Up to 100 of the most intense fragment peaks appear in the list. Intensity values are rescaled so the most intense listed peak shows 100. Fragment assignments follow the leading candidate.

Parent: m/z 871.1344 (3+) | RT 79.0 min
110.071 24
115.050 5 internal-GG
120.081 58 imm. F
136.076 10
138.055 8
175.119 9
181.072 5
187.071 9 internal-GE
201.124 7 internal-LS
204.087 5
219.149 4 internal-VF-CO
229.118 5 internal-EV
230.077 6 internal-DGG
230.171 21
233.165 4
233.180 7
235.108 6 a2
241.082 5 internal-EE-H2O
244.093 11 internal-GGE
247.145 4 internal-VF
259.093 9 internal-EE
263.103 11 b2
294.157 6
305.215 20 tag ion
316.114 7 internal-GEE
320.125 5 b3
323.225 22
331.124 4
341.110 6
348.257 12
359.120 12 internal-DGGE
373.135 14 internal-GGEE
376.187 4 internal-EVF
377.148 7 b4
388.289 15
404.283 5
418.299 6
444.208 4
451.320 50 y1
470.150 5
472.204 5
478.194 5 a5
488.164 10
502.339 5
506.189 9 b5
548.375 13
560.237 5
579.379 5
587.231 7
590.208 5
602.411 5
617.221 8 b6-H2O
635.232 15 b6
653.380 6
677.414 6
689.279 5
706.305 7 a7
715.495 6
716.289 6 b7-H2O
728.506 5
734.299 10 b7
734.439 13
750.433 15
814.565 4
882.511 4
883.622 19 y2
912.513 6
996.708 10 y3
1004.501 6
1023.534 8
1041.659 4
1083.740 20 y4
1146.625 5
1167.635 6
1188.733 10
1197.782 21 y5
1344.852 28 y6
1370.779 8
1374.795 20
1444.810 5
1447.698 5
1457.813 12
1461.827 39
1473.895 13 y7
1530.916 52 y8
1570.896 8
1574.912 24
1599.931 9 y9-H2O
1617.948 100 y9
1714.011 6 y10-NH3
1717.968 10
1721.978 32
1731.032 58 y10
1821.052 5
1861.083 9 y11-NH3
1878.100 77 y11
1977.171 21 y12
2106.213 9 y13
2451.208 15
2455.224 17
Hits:
  FDGGEEVFLSGEFNSLK(tmtpro)K(tmtpro) (very high, 99%)
Mods: a TMTpro tag on K17 and a TMTpro tag on K18; Calculated monoisotopic mass: 2610.3827 Da; Error: -0.5 ppm; Share of listed intensity explained: 58%; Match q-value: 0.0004; Measured neutral mass: 2610.381 Da; Order not shown by the fragments: F1-D2

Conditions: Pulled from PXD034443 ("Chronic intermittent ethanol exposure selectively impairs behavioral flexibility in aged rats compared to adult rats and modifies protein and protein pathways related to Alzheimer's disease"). In terms of species, the sample is from Rattus norvegicus. The sample: material: hippocampus; time: young adult (8 weeks old at start); tmt mix: ethanol gavage and water gavage rats; fraction: 23. Protease: trypsin. The mass spectrometer was Q Exactive HF.